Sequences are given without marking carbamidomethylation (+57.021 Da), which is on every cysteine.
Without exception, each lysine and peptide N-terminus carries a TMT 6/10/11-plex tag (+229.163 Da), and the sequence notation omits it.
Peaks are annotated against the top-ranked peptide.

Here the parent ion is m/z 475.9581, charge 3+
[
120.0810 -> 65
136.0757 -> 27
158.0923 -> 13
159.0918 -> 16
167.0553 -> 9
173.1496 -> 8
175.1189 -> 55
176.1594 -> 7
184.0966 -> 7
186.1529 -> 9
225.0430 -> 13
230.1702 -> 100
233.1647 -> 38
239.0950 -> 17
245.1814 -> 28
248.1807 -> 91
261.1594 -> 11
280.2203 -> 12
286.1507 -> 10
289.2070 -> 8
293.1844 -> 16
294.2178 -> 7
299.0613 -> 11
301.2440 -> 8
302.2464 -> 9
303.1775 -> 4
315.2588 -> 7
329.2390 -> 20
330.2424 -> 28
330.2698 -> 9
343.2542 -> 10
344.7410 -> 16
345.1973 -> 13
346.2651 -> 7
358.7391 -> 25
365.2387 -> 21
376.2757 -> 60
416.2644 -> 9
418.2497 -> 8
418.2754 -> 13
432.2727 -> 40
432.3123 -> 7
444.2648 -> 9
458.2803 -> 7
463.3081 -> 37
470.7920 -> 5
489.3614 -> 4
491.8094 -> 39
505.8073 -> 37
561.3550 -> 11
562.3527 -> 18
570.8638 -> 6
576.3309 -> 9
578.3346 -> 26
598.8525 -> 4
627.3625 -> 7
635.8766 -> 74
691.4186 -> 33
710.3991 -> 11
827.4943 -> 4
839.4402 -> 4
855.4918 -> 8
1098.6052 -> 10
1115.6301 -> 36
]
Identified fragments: 175.1189 y1, 303.1775 y2, 416.2644 y3, 710.3991 y5, 839.4402 y6, 294.2178 b1^2, 358.7391 b2^2, 432.2727 b3^2, 505.8073 b4^2, 562.3527 b5^2, 158.0923 y1-NH3, 286.1507 y2-NH3, 120.0810 imm. F, 230.1702 intact tag
Peptide candidates: {"KEFFLQR": 0.99}
Precursor mass error: -1.5 ppm
Matched intensity: 31%
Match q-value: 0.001
Protein: Phosphoribosylformylglycinamidine synthase (PFAS, O15067)
Residues: 639-645
Measured neutral mass: 1424.852 Da

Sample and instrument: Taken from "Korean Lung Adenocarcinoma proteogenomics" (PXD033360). Biological source: Homo sapiens. The sample: material: lung tissue; clinical group: never-smoker lung adenocarcinoma without EGFR or ALK alteration; extract: tryptic peptides, high-pH reversed-phase fraction, global proteome; fraction: 1. Proteins were subjected to digestion with trypsin. The mass spectrometer used was Q Exactive, with HCD as the fragmentation method.